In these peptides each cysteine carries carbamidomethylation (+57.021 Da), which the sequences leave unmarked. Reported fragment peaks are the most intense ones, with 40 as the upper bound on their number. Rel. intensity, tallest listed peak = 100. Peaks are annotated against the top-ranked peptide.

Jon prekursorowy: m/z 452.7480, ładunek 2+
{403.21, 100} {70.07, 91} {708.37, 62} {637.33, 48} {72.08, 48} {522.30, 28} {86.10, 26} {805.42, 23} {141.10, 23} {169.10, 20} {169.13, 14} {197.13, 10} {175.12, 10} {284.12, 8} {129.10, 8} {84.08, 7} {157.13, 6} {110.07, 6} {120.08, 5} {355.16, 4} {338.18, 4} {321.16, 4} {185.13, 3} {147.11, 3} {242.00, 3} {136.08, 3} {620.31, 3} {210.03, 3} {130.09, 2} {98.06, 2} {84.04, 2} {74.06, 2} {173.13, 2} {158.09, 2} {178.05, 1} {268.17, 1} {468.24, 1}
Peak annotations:
175.12 y(1) +R
338.18 y(2) +Y
522.30 y(4) +AL
637.33 y(5) +D
708.37 y(6) +A
805.42 y(7) +P
403.21 y(7)++
197.13 b(2) +VP
268.17 b(3) +A
158.09 y(1)-NH3
321.16 y(2)-NH3
169.13 a(2)
141.10 int(PA-CO)
157.13 int(AL-CO)
169.10 int(PA)
185.13 int(AL)
284.12 int(PAD)
355.16 int(PADA)
468.24 int(PADAL)
70.07 immonium P
72.08 immonium V
86.10 immonium L/I
136.08 immonium Y
Candidate sequences:
#1 VPADALYR (very high, 99%)
Modified residues: none; Monoisotopic mass: 903.4814 Da; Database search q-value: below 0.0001; Protein: Fumarate hydratase class II (fumC, A0A9R0P5K4); Organism: Amycolatopsis mediterranei; Stretches of unproven order: A5-L6

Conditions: This sample is of Amycolatopsis mediterranei S699 origin. Digestion was done with trypsin. Recorded on Q Exactive.